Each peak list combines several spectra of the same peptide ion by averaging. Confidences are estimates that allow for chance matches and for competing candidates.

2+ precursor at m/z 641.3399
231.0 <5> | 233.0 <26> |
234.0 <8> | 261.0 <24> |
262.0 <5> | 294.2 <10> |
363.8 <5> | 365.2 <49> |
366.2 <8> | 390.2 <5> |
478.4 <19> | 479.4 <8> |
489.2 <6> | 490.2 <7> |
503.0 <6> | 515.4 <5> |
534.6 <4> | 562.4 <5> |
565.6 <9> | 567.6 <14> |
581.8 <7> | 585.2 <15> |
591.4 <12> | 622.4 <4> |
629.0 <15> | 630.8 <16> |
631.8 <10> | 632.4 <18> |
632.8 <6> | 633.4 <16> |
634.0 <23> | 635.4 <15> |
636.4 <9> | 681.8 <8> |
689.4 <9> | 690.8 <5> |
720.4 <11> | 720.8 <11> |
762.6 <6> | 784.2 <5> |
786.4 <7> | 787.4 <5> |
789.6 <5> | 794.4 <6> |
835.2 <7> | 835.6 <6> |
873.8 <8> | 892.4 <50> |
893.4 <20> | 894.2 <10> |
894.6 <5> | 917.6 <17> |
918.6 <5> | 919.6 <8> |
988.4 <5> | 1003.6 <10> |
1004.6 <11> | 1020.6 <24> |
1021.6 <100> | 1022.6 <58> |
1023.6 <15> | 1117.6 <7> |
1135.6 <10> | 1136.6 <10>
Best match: FLEGDELIAFK
Chance of being right: 99%
Alternative assignments: none
Modifications: none
Calculated monoisotopic mass: 1280.6653 Da
Order taken from the database: F1-L2
Annotation:
231.0 <5> <n/a> | 233.0 <26> <a2> |
234.0 <8> <n/a> | 261.0 <24> <b2> |
262.0 <5> <n/a> | 294.2 <10> <y2> |
363.8 <5> <n/a> | 365.2 <49> <y3> |
366.2 <8> <y3 isotope> | 390.2 <5> <b3> |
478.4 <19> <y4> | 479.4 <8> <y4 isotope> |
489.2 <6> <n/a> | 490.2 <7> <n/a> |
503.0 <6> <n/a> | 515.4 <5> <n/a> |
534.6 <4> <n/a> | 562.4 <5> <b5> |
565.6 <9> <n/a> | 567.6 <14> <n/a> |
581.8 <7> <n/a> | 585.2 <15> <n/a> |
591.4 <12> <y5> | 622.4 <4> <n/a> |
629.0 <15> <n/a> | 630.8 <16> <n/a> |
631.8 <10> <n/a> | 632.4 <18> <prec-H2O(2+)> |
632.8 <6> <n/a> | 633.4 <16> <n/a> |
634.0 <23> <n/a> | 635.4 <15> <n/a> |
636.4 <9> <n/a> | 681.8 <8> <n/a> |
689.4 <9> <n/a> | 690.8 <5> <n/a> |
720.4 <11> <y6> | 720.8 <11> <n/a> |
762.6 <6> <n/a> | 784.2 <5> <n/a> |
786.4 <7> <b7-H2O> | 787.4 <5> <n/a> |
789.6 <5> <n/a> | 794.4 <6> <n/a> |
835.2 <7> <n/a> | 835.6 <6> <y7> |
873.8 <8> <n/a> | 892.4 <50> <y8> |
893.4 <20> <y8 isotope> | 894.2 <10> <n/a> |
894.6 <5> <n/a> | 917.6 <17> <b8> |
918.6 <5> <b8 isotope> | 919.6 <8> <n/a> |
988.4 <5> <b9> | 1003.6 <10> <y9-H2O> |
1004.6 <11> <y9-NH3> | 1020.6 <24> <n/a> |
1021.6 <100> <y9> | 1022.6 <58> <y9 isotope> |
1023.6 <15> <n/a> | 1117.6 <7> <n/a> |
1135.6 <10> <b10> | 1136.6 <10> <n/a>

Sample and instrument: The sample was obtained from Danio rerio. Acquired with CID fragmentation. Fragments were measured at unit resolution, so match them within 0.5 m/z.